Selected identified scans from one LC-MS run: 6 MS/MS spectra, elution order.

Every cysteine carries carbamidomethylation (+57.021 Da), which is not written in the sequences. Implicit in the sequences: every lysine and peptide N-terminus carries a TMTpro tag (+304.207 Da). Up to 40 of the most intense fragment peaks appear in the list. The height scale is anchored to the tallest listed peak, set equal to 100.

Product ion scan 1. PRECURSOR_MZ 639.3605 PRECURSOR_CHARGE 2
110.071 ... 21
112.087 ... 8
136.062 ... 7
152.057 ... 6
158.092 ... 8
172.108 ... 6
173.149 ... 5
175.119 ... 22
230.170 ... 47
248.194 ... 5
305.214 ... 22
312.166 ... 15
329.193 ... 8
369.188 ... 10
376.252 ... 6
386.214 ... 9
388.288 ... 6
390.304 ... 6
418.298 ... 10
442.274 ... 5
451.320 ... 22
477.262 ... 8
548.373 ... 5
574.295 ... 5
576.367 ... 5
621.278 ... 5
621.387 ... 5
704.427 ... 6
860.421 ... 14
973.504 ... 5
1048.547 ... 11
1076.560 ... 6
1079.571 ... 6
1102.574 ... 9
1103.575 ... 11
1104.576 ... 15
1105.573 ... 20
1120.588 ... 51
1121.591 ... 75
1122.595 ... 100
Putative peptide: LGTQSTGPGR
Certainty: high
Chemical formula: C47[13C]7H93N15[15N]2O18
Monoisotopic mass: 1276.7060 Da
Source protein: Phosphatidylinositol 4,5-bisphosphate 5-phosphatase A (INPP5J, Q15735)
Species: Homo sapiens
Peak assignments: 175.119 [y1] | 305.214 [intact tag] | 312.166 [y3-NH3] | 860.421 [y9] | 418.298 [b1] | 369.188 [y4-NH3] | 386.214 [y4] | 329.193 [y3] | 112.087 [immonium R-NH3] | 158.092 [y1-NH3] | 704.427 [b4] | 390.304 [a1] | 574.295 [y6] | 548.373 [a3] | 576.367 [b3]

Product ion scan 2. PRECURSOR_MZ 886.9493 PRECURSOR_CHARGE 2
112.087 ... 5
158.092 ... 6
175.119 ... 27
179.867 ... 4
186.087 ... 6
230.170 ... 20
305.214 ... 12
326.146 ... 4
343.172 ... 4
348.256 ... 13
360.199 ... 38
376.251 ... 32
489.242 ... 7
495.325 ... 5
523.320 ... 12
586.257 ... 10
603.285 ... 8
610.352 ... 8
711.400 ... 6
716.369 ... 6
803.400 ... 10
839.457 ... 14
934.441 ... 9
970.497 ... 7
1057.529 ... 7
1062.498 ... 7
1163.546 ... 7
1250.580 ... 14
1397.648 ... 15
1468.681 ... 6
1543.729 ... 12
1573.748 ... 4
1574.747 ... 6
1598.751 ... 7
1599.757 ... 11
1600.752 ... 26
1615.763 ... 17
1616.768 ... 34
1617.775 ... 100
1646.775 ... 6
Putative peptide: AFSTQMSINEGQR
Certainty: high
Chemical formula: C68[13C]7H122N20[15N]2O25S
Monoisotopic mass: 1771.8848 Da
Source protein: Titin (TTN, Q8WZ42)
Species: Homo sapiens
Peak assignments: 360.199 [y3] | 376.251 [b1] | 175.119 [y1] | 1397.648 [y12] | 839.457 [b5] | 1250.580 [y11] | 348.256 [a1] | 305.214 [intact tag] | 523.320 [b2] | 586.257 [y5-NH3] | 803.400 [y7] | 934.441 [y8] | 610.352 [b3] | 603.285 [y5] | 1163.546 [y10] | 1057.529 [b7] | 1062.498 [y9] | 489.242 [y4] | 970.497 [b6] | 158.092 [y1-NH3] | 716.369 [y6] | 711.400 [b4] | 186.087 [int GQ] | 495.325 [a2] | 112.087 [immonium R-NH3] | 343.172 [y3-NH3]

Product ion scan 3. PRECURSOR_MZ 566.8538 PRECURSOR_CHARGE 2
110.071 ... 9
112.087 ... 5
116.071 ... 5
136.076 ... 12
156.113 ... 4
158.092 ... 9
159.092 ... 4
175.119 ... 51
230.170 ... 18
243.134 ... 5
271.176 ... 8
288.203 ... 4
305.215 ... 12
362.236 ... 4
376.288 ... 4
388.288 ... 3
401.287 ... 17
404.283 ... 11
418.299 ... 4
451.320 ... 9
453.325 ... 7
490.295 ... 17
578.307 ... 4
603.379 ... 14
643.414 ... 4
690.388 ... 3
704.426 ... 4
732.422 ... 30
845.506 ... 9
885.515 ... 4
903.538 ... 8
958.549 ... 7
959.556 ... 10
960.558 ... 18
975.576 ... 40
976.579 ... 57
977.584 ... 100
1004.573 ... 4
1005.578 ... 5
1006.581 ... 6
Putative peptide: GQLELLR
Certainty: high
Chemical formula: C44[13C]7H90N12[15N]2O14
Monoisotopic mass: 1131.6936 Da
Source protein: Protein-lysine N-trimethyltransferase SMYD5 (SMYD5, Q6GMV2)
Species: Homo sapiens
Peak assignments: 175.119 [y1] | 732.422 [b4] | 490.295 [b2] | 401.287 [y3] | 603.379 [b3] | 305.215 [intact tag] | 845.506 [b5] | 158.092 [y1-NH3] | 271.176 [y2-NH3] | 112.087 [immonium R-NH3] | 288.203 [y2] | 362.236 [b1] | 704.426 [a4] | 643.414 [y5]

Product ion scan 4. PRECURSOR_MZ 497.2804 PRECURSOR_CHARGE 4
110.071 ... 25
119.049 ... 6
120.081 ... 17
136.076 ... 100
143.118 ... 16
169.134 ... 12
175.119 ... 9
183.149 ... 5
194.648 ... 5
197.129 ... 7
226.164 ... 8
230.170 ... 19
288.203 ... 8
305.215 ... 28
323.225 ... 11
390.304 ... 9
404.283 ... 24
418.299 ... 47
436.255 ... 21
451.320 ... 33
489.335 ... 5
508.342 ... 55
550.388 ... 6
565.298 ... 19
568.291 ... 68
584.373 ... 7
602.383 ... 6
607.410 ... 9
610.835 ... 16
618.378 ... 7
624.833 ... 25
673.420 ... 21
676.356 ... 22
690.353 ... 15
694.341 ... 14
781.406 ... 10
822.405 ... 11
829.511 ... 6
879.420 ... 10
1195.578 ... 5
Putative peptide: LAEMDRDLMVGK
Certainty: high
Chemical formula: C73[13C]14H150N18[15N]4O25S2
Monoisotopic mass: 1985.0935 Da
Source protein: Protein LZIC (LZIC, Q8WZA0)
Species: Homo sapiens
Peak assignments: 568.291 [b7^2+] | 508.342 [y2] | 418.299 [b1] | 451.320 [y1] | 305.215 [intact tag] | 624.833 [b8^2+] | 676.356 [y9-NH3^2+] | 610.835 [y8-NH3^2+] | 690.353 [b9^2+] | 390.304 [a1] | 607.410 [y3] | 226.164 [y1^2+] | 618.378 [b3] | 489.335 [b2]

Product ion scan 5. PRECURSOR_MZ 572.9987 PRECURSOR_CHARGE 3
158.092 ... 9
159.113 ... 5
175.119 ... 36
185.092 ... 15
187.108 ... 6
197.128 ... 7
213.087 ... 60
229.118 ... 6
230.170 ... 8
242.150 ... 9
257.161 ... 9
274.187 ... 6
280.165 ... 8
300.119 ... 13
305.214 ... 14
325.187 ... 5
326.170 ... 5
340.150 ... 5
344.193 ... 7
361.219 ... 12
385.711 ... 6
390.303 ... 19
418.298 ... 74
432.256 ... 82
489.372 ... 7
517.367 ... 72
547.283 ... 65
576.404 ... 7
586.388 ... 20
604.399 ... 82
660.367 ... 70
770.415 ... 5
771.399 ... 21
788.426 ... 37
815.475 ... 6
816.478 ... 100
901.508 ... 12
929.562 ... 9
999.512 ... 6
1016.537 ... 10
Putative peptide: LVSPDLQLDASVR
Certainty: high
Chemical formula: C69[13C]7H130N18[15N]2O24
Monoisotopic mass: 1715.9742 Da
Source protein: Titin (TTN, Q8WZ42)
Species: Homo sapiens
Peak assignments: 816.478 [b5] | 604.399 [b3] | 432.256 [y4] | 418.298 [b1] | 517.367 [b2] | 660.367 [y6] | 547.283 [y5] | 213.087 [int PD] | 788.426 [y7] | 175.119 [y1] | 771.399 [y7-NH3] | 586.388 [b3-H2O] | 390.303 [a1] | 185.092 [int SP] | 305.214 [intact tag] | 300.119 [int SPD] | 901.508 [y8] | 361.219 [y3] | 1016.537 [y9] | 929.562 [b6] | 257.161 [y2-NH3] | 158.092 [y1-NH3] | 242.150 [int LQ] | 576.404 [a3] | 489.372 [a2] | 344.193 [y3-NH3] | 229.118 [int DL] | 187.108 [int VS] | 274.187 [y2] | 385.711 [y7-H2O^2+] | 999.512 [y9-NH3] | 326.170 [int PDL] | 159.113 [int VS-CO] | 770.415 [y7-H2O]

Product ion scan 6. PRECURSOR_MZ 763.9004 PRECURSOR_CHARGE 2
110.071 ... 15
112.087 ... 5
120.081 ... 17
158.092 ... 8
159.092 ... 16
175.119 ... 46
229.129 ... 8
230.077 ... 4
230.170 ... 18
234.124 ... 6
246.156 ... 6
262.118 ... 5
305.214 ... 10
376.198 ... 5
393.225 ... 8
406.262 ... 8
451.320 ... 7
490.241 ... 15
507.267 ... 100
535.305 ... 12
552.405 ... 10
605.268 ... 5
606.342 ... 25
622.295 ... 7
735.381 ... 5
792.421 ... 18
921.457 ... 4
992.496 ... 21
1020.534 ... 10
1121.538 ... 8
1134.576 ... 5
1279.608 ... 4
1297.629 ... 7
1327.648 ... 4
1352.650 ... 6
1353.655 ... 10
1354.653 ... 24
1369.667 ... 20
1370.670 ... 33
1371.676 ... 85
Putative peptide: TEAWLDNFAR
Certainty: high
Chemical formula: C63[13C]7H104N16[15N]2O20
Monoisotopic mass: 1525.7850 Da
Source protein: Dystrophin (DMD, P11532)
Species: Homo sapiens
Peak assignments: 507.267 [y4] | 175.119 [y1] | 606.342 [b3] | 992.496 [y8] | 792.421 [b4] | 120.081 [immonium F] | 159.092 [immonium W] | 490.241 [y4-NH3] | 535.305 [b2] | 1020.534 [b6] | 305.214 [intact tag] | 158.092 [y1-NH3] | 229.129 [y2-NH3] | 406.262 [b1] | 393.225 [y3] | 1121.538 [y9] | 622.295 [y5] | 246.156 [y2] | 234.124 [int NF-CO] | 112.087 [immonium R-NH3] | 1134.576 [b7] | 376.198 [y3-NH3] | 262.118 [int NF] | 735.381 [y6] | 605.268 [y5-NH3] | 921.457 [y7] | 230.077 [int DN]

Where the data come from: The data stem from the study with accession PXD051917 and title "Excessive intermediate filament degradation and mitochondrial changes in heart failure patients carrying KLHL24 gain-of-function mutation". Sample source (organism): Homo sapiens. Protease used: trypsin. These are HCD spectra acquired on Orbitrap Exploris 480.